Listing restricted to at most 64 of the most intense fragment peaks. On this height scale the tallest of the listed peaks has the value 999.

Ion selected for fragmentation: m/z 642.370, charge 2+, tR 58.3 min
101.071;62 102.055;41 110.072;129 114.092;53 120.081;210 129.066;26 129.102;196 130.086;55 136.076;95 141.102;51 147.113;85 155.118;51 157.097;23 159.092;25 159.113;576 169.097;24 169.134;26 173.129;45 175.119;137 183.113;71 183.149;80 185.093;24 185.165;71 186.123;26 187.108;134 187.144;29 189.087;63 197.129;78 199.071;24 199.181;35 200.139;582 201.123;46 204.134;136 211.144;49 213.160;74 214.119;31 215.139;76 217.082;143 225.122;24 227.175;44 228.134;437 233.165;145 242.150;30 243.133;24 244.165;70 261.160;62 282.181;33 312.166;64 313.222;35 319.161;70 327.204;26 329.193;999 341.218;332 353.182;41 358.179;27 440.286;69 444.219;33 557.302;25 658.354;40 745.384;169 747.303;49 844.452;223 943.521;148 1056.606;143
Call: NILVVSTIDPGR (prob. 99%)
Monoisotopic mass: 1282.7245 Da
Intensity explained: 66%
Bonds covered: 9 of 11
Protein: Serine/threonine-protein phosphatase 4 regulatory subunit 2 (PPP4R2r, Q9W2U4)
Residues: 133-144
Protein's organism: Drosophila melanogaster
Neutral mass: 1282.725 Da
Order not fixed by the main ion series: N1-I2, P10-G11
Peak annotations: 329.193 -> y3+; 200.139 -> a2+; 159.113 -> int VS-CO; 228.134 -> b2+; 341.218 -> b3+; 844.452 -> y8+; 745.384 -> y7+; 943.521 -> y9+; 1056.606 -> y10+; 175.119 -> y1+; 187.108 -> int VS; 197.129 -> int TI-H2O; 215.139 -> int TI; 213.160 -> int LV; 185.165 -> int LV-CO; 440.286 -> b4+; 312.166 -> y3-NH3+; 189.087 -> int ST; 227.175 -> int IL; 658.354 -> y6+; 313.222 -> a3+; 199.181 -> int IL-CO; 444.219 -> y4+; 187.144 -> int TI-CO; 557.302 -> y5+; 169.097 -> int VS-H2O

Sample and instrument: Source species: Drosophila melanogaster. Digestion protease: trypsin. Spectra were recorded on Q Exactive using HCD fragmentation.